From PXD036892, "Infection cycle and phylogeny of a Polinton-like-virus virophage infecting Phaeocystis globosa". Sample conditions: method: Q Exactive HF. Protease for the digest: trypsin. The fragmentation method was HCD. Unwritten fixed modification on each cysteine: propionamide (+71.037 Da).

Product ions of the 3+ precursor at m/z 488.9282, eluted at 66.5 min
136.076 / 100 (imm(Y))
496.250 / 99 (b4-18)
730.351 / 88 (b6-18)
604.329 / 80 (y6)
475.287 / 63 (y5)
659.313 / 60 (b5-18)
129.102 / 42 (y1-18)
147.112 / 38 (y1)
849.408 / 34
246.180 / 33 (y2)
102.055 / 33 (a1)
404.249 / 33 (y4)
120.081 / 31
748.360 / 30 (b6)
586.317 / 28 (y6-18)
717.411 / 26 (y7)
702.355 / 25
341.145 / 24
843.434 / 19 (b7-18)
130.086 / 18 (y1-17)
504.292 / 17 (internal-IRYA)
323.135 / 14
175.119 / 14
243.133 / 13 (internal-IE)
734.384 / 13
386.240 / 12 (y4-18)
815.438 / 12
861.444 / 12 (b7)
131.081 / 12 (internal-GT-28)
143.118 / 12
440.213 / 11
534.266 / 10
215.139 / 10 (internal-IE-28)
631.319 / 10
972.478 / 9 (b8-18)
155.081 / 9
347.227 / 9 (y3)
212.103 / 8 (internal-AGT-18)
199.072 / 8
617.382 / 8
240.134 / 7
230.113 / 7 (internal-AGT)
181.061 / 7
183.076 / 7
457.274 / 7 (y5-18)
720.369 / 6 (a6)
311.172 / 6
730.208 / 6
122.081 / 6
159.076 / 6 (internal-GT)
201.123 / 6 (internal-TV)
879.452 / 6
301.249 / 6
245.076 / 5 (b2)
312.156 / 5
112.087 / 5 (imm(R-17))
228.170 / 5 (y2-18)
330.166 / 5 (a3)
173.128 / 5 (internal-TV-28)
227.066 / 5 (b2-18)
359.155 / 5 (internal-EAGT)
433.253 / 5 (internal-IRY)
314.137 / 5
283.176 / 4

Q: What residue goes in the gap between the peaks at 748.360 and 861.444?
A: The observed gap, 113.084, agrees with the residue mass of leucine or isoleucine (L/I), 113.084.

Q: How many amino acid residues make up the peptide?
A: It has 13 residues.

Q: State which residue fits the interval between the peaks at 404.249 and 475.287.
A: Between the peaks lies a gap of 71.038, matching alanine (A), for which the residue mass is 71.037.

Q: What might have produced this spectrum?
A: EDIRYAIEAGTVK
Estimated probability: 99%

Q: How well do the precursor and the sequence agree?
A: The theoretical value, m/z 488.9279, yields a relative error of +0.5 ppm.